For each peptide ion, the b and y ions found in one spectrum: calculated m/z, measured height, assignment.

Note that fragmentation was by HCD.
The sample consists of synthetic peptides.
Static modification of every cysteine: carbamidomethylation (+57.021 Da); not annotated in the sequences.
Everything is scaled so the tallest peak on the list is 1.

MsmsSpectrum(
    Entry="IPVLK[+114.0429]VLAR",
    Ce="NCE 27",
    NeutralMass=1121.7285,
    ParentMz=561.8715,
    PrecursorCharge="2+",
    msms={505.329: (1.00, "y8^2+"), 813.531: (0.20, "y6"), 912.599: (0.17, "y7"), 700.446: (0.13, "y5"), 211.144: (0.10, "b2"), 1009.652: (0.10, "y8"), 310.213: (0.08, "b3"), 246.156: (0.06, "y2"), 458.309: (0.06, "y4"), 175.119: (0.03, "y1"), 359.240: (0.03, "y3"), 456.803: (0.03, "y7^2+"), 877.587: (0.03, "b7"), 407.269: (0.02, "y6^2+"), 423.297: (0.02, "b4"), 665.434: (0.02, "b5"), 764.503: (0.02, "b6"), 948.624: (0.02, "b8")}
)

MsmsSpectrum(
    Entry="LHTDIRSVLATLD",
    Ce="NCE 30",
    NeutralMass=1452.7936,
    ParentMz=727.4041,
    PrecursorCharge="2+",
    msms={251.150: (1.00, "b2"), 604.343: (0.67, "b11^2+"), 1203.658: (0.60, "y11"), 553.819: (0.43, "b10^2+"), 718.398: (0.40, "y7"), 247.129: (0.32, "y2"), 518.301: (0.26, "b9^2+"), 1106.632: (0.25, "b10"), 670.862: (0.22, "y12^2+"), 987.583: (0.20, "y9"), 1207.679: (0.18, "b11"), 461.759: (0.17, "b8^2+"), 922.510: (0.13, "b8"), 1035.595: (0.13, "b9"), 1102.610: (0.12, "y10"), 352.198: (0.10, "b3"), 660.885: (0.09, "b12^2+"), 348.177: (0.07, "y3"), 467.225: (0.07, "b4"), 419.214: (0.04, "y4"), 874.499: (0.04, "y8"), 532.298: (0.03, "y5"), 736.410: (0.03, "b6"), 823.442: (0.03, "b7"), 412.225: (0.02, "b7^2+"), 580.309: (0.02, "b5"), 134.045: (0.01, "y1")}
)

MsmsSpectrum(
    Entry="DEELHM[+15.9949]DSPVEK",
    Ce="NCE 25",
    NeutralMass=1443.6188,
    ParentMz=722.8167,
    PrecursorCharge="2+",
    msms={374.119: (1.00, "b3"), 559.309: (0.91, "y5"), 479.719: (0.83, "y8^2+"), 536.261: (0.71, "y9^2+"), 276.155: (0.68, "y2"), 600.782: (0.66, "y10^2+"), 665.303: (0.65, "y11^2+"), 958.430: (0.62, "y8"), 147.113: (0.57, "y1"), 624.262: (0.56, "b5"), 821.371: (0.53, "y7"), 472.277: (0.51, "y4"), 886.325: (0.49, "b7"), 245.077: (0.41, "b2"), 674.336: (0.34, "y6"), 973.357: (0.33, "b8"), 1169.478: (0.33, "b10"), 1298.521: (0.28, "b11"), 487.203: (0.20, "b4"), 771.298: (0.20, "b6"), 1071.514: (0.12, "y9"), 535.708: (0.10, "b9^2+"), 649.764: (0.09, "b11^2+"), 375.224: (0.07, "y3"), 585.243: (0.06, "b10^2+"), 1200.557: (0.04, "y10"), 1070.410: (0.03, "b9")}
)

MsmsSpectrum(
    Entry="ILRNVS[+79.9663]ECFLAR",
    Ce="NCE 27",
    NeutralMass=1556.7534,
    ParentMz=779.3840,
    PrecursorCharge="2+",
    msms={795.382: (1.00, "y6"), 175.119: (0.80, "y1"), 666.339: (0.47, "y5"), 383.277: (0.34, "b3"), 596.388: (0.34, "b5"), 497.319: (0.33, "b4"), 246.156: (0.31, "y2"), 359.240: (0.27, "y3"), 1383.649: (0.26, "b11"), 962.380: (0.24, "y7"), 1312.612: (0.17, "b10"), 506.309: (0.15, "y4")}
)

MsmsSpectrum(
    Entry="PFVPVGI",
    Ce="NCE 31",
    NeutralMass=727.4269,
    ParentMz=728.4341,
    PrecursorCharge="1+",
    msms={385.245: (1.00, "y4"), 245.128: (0.52, "b2"), 344.197: (0.21, "b3"), 484.313: (0.09, "y5"), 288.192: (0.07, "y3"), 441.250: (0.07, "b4"), 540.318: (0.05, "b5"), 597.340: (0.03, "b6"), 132.102: (0.02, "y1"), 189.123: (0.02, "y2")}
)

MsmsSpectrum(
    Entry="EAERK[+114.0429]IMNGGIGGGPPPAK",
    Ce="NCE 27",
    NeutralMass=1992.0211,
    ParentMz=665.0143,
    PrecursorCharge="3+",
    msms={680.373: (1.00, "y8"), 907.500: (0.21, "y11"), 623.351: (0.19, "y7"), 888.446: (0.14, "b17^2+"), 1021.543: (0.14, "y12"), 793.457: (0.12, "y9"), 841.453: (0.12, "b6"), 850.478: (0.11, "y10"), 972.493: (0.10, "b7"), 147.113: (0.09, "y1"), 657.335: (0.09, "b11^2+"), 509.308: (0.08, "y5"), 600.793: (0.08, "b10^2+"), 742.867: (0.07, "b14^2+"), 1152.583: (0.07, "y13"), 315.203: (0.06, "y3"), 566.330: (0.06, "y6"), 412.255: (0.04, "y4"), 486.750: (0.04, "b7^2+"), 896.978: (0.04, "y17^2+"), 421.230: (0.03, "b6^2+"), 543.772: (0.03, "b8^2+"), 201.087: (0.02, "b2"), 255.158: (0.02, "y5^2+")}
)